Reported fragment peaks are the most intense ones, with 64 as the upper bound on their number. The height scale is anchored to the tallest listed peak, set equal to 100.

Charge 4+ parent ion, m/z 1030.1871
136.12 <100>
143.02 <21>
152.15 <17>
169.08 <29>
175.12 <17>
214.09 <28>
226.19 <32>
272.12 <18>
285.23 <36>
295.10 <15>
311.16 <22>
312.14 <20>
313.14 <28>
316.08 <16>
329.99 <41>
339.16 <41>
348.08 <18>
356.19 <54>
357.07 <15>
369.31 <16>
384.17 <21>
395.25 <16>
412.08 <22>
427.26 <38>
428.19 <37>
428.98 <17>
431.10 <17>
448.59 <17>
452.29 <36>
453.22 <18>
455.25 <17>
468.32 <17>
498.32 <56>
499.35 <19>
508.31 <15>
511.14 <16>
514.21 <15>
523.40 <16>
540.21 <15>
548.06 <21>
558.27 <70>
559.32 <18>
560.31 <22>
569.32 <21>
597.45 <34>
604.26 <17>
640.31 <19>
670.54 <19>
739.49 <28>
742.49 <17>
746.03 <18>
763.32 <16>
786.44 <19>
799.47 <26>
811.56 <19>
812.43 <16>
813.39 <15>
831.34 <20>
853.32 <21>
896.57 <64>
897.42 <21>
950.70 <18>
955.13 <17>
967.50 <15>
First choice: not identified
Observed mass: 4116.719 Da

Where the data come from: This one is from Mus musculus. Acquisition instrument: Orbitrap Fusion Lumos. Fragment tolerance: 0.5 m/z.